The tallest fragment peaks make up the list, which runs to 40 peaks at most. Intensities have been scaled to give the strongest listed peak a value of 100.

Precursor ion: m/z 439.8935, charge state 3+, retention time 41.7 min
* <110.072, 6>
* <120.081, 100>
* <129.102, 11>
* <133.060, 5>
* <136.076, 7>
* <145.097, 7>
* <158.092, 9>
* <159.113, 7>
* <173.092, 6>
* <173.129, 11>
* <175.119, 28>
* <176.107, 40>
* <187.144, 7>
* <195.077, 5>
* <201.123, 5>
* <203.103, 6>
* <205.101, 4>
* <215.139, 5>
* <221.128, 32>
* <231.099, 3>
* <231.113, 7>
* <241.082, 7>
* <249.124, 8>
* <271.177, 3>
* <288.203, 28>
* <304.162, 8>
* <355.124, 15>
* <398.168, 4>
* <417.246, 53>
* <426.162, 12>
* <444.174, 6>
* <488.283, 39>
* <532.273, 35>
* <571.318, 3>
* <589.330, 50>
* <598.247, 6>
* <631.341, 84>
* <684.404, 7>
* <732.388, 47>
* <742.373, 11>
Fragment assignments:
ion	m/z
y1-NH3	158.09
y1	175.12
a2	231.10
b2-H2O	241.08
y2	304.16
b3-H2O	355.12
y3	417.25
b4-H2O	426.16
b4	444.17
y4	488.28
y5-H2O	571.32
y5	589.33
b6-H2O	598.25
y6-H2O	684.40
Assignment: EENAATLTALER (confidence 0.99)
PTMs: none; Molecular formula: C54H92N16O22; Theoretical neutral mass: 1316.6572 Da; Mass error: +1.1 ppm; Backbone bonds with an ion: 6 of 11; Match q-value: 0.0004

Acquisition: This one is from Schistosoma mansoni. The sample: material: esophageal fragment; time: adult, 45 days after mouse infection. Protease used: trypsin.